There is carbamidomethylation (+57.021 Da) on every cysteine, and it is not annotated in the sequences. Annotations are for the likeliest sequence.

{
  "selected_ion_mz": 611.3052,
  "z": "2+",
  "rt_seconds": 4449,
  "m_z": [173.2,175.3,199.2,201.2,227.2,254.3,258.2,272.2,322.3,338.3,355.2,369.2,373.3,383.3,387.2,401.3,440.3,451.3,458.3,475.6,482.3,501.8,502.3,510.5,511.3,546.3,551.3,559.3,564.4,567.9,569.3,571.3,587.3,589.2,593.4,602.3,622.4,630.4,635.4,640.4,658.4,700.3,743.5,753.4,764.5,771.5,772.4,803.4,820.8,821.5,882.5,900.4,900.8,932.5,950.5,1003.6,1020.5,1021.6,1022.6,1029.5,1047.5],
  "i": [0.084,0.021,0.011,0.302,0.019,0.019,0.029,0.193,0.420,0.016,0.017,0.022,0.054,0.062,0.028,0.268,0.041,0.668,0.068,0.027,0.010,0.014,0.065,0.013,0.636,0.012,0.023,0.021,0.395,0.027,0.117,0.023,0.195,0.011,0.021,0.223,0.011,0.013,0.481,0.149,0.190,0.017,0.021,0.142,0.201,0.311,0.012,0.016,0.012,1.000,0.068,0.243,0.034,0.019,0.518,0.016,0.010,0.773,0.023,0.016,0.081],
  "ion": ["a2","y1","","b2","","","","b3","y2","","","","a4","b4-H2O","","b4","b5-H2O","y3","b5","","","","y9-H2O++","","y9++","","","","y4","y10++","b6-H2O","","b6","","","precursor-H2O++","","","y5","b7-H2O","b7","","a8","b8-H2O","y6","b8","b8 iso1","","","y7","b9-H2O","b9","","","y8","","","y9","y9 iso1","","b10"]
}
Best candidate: SLAEGEALEFR 99%
Molecular formula: C53H84N14O19 | Calculated monoisotopic mass: 1220.6037 Da | Mass error: -6.4 ppm | Cleavages seen: 10 of 10 | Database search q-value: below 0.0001 | From protein: CSD domain-containing protein (AB1Y20_012360, A0AB34IQR9) | Neutral mass: 1220.596 Da | Residues whose order the peaks leave open: none

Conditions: The sample material stems from Prymnesium parvum. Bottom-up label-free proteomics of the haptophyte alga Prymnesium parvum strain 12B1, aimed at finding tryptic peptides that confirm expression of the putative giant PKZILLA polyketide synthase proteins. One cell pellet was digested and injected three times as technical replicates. Conditions of this sample: strain: 12B1; material: lyophilized cell pellet; extract: tryptic peptides (urea/SDS lysate). Protein digestion was performed with trypsin. For these measurements the instrument was Orbitrap Fusion and fragmentation was done by CID. Fragment tolerance: 0.5 m/z.